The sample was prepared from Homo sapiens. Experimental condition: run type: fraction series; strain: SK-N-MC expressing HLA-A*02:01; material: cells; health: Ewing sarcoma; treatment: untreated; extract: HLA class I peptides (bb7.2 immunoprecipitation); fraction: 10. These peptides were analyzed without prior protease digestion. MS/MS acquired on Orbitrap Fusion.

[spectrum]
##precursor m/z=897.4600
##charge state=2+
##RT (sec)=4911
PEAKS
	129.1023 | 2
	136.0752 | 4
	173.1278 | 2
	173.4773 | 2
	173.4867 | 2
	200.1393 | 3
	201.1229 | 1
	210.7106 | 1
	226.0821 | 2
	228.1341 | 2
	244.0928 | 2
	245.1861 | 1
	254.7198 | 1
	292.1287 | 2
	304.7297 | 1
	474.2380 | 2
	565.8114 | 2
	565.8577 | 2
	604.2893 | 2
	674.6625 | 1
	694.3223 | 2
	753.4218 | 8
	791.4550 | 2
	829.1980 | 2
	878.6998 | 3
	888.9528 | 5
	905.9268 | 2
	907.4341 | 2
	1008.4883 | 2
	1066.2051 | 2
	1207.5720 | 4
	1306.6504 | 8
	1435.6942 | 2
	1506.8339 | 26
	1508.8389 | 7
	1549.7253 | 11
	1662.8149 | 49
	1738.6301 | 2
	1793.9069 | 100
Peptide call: SLYQAMAKDQAVENIL
Confidence: near certain, 99%
Mods: none; Elemental formula: C78H128N20O26S; Error: +1.4 ppm; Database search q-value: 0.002; From protein: Serpin H1 (SERPINH1, P50454); Position in protein: 53-68; Neutral mass: 1792.905 Da; Residues the ladder does not order: S1-L2, Y3-M6, A7-D9, Q10-A11
Fragment annotation: 136.0752 immonium Y | 173.1278 a2 | 201.1229 b2 | 245.1861 y2 | 474.2380 b4-H2O | 604.2893 b11++ | 694.3223 b6 | 888.9528 p-NH3++ | 1008.4883 b9 | 1207.5720 b11 | 1306.6504 b12 | 1435.6942 b13 | 1549.7253 b14 | 1662.8149 b15 | 1793.9069 p